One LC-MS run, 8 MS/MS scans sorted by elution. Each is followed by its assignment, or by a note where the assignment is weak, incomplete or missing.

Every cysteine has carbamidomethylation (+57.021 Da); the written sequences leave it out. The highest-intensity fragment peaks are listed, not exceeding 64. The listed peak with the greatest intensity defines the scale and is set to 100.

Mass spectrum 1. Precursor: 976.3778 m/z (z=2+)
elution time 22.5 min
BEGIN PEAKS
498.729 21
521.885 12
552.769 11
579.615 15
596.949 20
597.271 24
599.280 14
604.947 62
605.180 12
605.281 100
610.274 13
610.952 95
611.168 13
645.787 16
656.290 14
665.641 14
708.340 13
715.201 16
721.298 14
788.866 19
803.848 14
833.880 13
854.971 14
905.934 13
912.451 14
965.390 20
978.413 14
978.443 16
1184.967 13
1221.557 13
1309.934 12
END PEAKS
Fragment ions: -
Top candidate: unidentified
Measured neutral mass: 1950.741 Da

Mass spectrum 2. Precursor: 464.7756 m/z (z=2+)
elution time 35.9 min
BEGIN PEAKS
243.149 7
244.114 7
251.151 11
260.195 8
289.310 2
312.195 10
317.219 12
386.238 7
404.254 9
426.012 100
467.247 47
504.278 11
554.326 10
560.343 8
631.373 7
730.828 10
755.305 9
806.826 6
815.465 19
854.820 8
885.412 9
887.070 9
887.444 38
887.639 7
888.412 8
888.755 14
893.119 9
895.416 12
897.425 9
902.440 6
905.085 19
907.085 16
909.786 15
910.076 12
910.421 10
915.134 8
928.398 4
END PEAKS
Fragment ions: -
Top candidate: unassigned
Measured neutral mass: 927.537 Da

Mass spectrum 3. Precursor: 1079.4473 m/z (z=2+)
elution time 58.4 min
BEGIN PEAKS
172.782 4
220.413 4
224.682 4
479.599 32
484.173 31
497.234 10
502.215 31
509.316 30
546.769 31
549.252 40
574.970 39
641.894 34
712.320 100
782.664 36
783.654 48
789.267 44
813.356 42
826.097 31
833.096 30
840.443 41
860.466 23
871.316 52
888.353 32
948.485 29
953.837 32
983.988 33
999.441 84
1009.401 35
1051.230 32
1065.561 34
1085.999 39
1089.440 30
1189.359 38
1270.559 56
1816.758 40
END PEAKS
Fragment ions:
ion	m/z
y8	813.356
b5	502.215
Top candidate: VEDSAAEEDIDGNGGNGFSM[Oxidation]K
Confidence in the match: 60%
Measured neutral mass: 2156.880 Da

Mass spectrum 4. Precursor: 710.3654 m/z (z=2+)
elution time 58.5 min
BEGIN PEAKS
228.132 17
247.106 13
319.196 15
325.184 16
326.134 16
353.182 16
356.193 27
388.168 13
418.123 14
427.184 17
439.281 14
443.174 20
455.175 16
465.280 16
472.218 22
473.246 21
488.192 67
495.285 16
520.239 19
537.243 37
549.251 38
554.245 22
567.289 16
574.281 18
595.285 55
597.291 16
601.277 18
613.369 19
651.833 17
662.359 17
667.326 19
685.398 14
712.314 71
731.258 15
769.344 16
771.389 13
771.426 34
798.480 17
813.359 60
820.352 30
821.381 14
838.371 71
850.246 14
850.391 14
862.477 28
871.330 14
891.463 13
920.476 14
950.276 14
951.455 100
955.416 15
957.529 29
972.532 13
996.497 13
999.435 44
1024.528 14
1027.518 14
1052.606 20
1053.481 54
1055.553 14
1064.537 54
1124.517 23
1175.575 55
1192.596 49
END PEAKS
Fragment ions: -
Top candidate: unknown
Measured neutral mass: 1418.716 Da

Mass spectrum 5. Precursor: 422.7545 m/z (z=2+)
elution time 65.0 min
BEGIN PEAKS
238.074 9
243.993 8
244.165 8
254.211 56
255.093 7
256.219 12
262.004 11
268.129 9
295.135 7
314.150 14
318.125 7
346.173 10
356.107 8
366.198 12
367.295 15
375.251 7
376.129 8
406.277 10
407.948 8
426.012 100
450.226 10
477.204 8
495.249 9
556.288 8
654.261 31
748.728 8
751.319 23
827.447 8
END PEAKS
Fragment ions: -
Top candidate: no confident match
Measured neutral mass: 843.494 Da

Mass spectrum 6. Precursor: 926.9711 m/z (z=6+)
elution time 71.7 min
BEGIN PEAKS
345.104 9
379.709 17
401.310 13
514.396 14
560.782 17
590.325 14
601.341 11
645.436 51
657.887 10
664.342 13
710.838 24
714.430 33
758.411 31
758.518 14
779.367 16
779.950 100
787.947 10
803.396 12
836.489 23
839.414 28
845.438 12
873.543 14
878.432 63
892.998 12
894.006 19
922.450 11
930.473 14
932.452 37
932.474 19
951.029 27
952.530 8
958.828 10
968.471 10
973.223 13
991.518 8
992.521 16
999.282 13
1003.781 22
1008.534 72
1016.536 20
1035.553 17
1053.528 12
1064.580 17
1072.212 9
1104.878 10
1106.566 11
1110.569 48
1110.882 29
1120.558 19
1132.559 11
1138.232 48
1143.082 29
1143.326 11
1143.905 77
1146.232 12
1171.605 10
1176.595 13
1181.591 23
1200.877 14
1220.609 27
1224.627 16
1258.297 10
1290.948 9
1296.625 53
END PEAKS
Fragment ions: -
Top candidate: no confident match
Measured neutral mass: 5555.783 Da

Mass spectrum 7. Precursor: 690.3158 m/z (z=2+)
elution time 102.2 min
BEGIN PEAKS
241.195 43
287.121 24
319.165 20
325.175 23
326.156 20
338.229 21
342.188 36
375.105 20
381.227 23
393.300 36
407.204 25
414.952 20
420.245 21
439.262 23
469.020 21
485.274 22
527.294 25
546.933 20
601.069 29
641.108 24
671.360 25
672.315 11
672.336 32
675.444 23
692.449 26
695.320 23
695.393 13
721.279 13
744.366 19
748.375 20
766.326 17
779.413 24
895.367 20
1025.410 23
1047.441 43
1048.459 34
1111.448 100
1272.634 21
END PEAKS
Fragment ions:
ion	m/z
y5	766.326
y6	895.367
b4	485.274
Top candidate: NTRLENMCWR
Confidence in the match: 35%
Measured neutral mass: 1378.617 Da

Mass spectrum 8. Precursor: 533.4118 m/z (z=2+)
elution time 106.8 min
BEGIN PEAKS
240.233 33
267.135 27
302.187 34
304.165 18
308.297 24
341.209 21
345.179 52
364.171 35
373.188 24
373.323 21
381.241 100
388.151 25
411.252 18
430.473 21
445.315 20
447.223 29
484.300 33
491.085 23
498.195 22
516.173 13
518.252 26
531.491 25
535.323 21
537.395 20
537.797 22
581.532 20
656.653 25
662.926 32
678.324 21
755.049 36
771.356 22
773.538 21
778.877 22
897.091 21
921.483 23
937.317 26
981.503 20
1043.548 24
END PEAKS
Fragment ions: -
Top candidate: not identified
Measured neutral mass: 1064.809 Da

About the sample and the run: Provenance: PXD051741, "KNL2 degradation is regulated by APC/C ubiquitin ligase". The sample is from Arabidopsis thaliana. The study asks how the kinetochore protein KNL2 is degraded in Arabidopsis and tests the role of the APC/C ubiquitin ligase. Tagged KNL2 was affinity-purified from Arabidopsis suspension cells, and the co-purified proteins were identified by gel-based LC-MS/MS to find interaction partners, including ubiquitin-pathway proteins. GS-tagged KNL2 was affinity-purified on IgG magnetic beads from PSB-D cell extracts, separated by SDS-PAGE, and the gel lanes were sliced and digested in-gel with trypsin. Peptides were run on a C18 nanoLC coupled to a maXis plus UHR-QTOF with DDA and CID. The sample: extract: IgG bead affinity purification, in-gel tryptic digest. Proteolysis: trypsin. Analysis was carried out on maXis.